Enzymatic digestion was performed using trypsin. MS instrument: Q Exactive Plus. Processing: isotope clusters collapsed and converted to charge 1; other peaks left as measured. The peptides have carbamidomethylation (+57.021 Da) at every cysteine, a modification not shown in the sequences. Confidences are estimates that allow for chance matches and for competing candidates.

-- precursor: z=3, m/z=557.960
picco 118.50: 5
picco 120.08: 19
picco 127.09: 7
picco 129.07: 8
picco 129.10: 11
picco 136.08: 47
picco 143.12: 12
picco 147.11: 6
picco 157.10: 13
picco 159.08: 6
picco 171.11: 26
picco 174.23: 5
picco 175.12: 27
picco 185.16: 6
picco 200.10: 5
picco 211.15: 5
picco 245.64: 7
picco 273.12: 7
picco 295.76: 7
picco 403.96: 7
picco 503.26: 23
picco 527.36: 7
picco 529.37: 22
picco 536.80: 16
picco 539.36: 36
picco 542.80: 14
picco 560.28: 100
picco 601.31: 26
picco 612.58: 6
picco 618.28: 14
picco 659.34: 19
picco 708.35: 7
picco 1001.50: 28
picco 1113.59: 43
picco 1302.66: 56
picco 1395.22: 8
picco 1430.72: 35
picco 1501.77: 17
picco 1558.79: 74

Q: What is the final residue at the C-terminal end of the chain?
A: Arginine, i.e. R.

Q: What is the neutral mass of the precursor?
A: 1670.858 Da; that is (m/z − 1.00728) times 3.

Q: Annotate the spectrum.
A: 175.12 = y1 | 1001.50 = y8 | 601.31 = y10(2+) | 1302.66 = y11 | 1430.72 = y12 | 1501.77 = y13 | 1558.79 = y14 | 171.11 = b2 | 143.12 = a2

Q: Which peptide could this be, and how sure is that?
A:
#1 LGAQTSIPSREEVER [confident]

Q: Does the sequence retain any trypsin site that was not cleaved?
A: No cut occurred after R10, so the count is 1.

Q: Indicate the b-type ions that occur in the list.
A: b2.